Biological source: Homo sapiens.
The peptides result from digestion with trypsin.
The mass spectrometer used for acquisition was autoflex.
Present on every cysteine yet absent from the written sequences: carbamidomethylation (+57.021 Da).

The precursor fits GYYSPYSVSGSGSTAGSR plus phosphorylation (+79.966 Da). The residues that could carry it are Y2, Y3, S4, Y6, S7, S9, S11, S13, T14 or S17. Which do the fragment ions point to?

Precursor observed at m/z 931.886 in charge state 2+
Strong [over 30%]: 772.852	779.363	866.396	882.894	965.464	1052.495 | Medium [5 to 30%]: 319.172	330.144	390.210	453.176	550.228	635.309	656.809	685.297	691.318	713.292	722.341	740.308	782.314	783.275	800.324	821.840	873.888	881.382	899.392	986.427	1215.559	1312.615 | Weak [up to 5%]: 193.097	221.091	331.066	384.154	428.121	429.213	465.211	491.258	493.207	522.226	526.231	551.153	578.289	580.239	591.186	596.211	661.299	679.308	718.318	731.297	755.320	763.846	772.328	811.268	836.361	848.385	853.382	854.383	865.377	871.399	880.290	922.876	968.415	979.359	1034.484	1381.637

With the modification on S4 there is a fit to b(3) at 384.154 and y(15)(2+) at 740.308; with it on Y3 there is not. The signal assigned to b(2) at 221.091, y(15)(2+) at 740.308 and y(16)(2+) at 821.840 is compatible with S4 and not with Y2. What is seen for y(14)(2+) at 656.809, y(13) at 1215.559 and y(14) at 1312.615 fits S4 and does not fit Y6. S4 is the site: GYYS[Phospho]PYSVSGSGSTAGSR.

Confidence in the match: high
Annotation:
193.097: a(2)
221.091: b(2)
319.172: y(3)
331.066: internal YS[Phospho]
384.154: b(3)
390.210: y(4)
428.121: internal YS[Phospho]P
453.176: b(4)-98
491.258: y(5)
550.228: b(5)-98
551.153: b(4)
578.289: y(6)
591.186: internal YYS[Phospho]P
635.309: y(7)
656.809: y(14)(2+)
691.318: y(15)-98(2+)
713.292: b(6)-98
722.341: y(8)
731.297: y(15)-18(2+)
740.308: y(15)(2+)
772.852: y(16)-98(2+)
779.363: y(9)
783.275: a(6)
800.324: b(7)-98
811.268: b(6)
821.840: y(16)(2+)
848.385: y(10)-18
854.383: y(17)-98(2+)
866.396: y(10)
880.290: b(7)-18
882.894: parent-98(2+)
899.392: b(8)-98
922.876: parent-18(2+)
965.464: y(11)
979.359: b(8)-18
986.427: b(9)-98
1034.484: y(12)-18
1052.495: y(12)
1215.559: y(13)
1312.615: y(14)
1381.637: y(15)-98